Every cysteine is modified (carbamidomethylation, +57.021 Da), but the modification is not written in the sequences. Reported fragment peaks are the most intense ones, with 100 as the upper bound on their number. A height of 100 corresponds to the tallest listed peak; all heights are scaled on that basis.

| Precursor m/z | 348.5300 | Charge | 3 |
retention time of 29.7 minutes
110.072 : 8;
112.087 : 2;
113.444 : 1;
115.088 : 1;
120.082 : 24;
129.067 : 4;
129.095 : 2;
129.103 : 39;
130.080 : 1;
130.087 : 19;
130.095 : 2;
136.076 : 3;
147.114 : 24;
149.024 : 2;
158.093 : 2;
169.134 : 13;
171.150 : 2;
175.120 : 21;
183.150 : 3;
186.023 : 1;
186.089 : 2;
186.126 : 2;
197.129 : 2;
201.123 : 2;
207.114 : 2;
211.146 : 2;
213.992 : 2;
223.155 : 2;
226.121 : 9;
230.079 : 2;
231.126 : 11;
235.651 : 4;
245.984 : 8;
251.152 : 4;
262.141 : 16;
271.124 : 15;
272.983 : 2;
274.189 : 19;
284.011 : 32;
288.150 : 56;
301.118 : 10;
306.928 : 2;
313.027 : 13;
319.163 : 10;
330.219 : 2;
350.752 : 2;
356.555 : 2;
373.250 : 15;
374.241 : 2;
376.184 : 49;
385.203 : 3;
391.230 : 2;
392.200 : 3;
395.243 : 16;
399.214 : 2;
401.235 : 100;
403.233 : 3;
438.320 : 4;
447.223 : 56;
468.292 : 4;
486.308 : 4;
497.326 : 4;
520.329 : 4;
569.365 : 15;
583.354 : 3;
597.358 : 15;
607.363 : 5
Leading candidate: MRIPVAGGDK [confident, 99%]
Formula: C44H78N14O13S | Calculated mass: 1042.5593 Da | Precursor mass error: +8.4 ppm | Share of listed intensity explained: 63% | Cleavages seen: 7 of 9 | Protein match: Cyclin-T1 (CCNT1, O60563) | Residues: 462-471 | Taxon: Homo sapiens | Order not shown by the fragments: M1-R2, P4-V5
Assignments:
- y1+, 147.114
- y2+, 262.141
- y3+, 319.163
- y4+, 376.184
- y5+, 447.223
- b2+, 288.150
- b3+, 401.235
- b3++, 201.123
- b5+, 597.358
- y1-H2O+, 129.103
- y1-NH3+, 130.087
- b2-NH3+, 271.124
- a5+, 569.365
- int AG, 129.067
- int PV-CO, 169.134
- int IP-CO, 183.150
- int AGG, 186.089
- int PV, 197.129
- int IP, 211.146
- int GGD, 230.079
- int AGGD, 301.118
- imm(R-NH3), 112.087

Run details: organism=Homo sapiens. The protein sample was treated with trypsin for digestion. Ion dissociation was performed by HCD.